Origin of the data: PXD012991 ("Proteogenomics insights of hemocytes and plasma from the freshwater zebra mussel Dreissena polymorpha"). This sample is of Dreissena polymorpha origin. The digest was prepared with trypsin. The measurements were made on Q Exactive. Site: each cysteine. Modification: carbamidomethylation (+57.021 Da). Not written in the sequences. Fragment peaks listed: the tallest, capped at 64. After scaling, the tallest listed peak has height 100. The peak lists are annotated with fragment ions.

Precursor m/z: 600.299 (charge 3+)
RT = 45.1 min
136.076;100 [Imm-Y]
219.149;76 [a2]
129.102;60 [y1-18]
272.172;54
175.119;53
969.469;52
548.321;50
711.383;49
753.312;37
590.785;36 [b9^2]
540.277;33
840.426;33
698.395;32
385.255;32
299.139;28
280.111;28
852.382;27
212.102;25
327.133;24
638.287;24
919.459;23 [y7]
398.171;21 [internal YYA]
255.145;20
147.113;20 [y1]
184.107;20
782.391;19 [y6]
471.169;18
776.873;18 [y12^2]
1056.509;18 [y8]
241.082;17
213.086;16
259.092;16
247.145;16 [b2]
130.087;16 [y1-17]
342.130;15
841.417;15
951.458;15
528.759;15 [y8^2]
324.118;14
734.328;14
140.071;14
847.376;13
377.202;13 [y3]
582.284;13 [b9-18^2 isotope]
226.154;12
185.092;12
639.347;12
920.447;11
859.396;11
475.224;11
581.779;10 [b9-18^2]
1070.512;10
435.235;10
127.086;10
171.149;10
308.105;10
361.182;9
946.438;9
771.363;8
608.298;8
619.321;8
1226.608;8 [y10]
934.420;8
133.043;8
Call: FVYYAVHHYIETEK [99%]
Modifications: none
Calculated mass: 1797.8726 Da
Intensity explained: 33%
Backbone bonds with an ion: 8 of 13
Protein: protein-tyrosine-phosphatase (DPMN_168462, A0A9D4IX92)
Residues: 30-43
Species: Dreissena polymorpha
Residues whose order the peaks leave open: F1-V2, A5-V6, I10-E11, T12-E13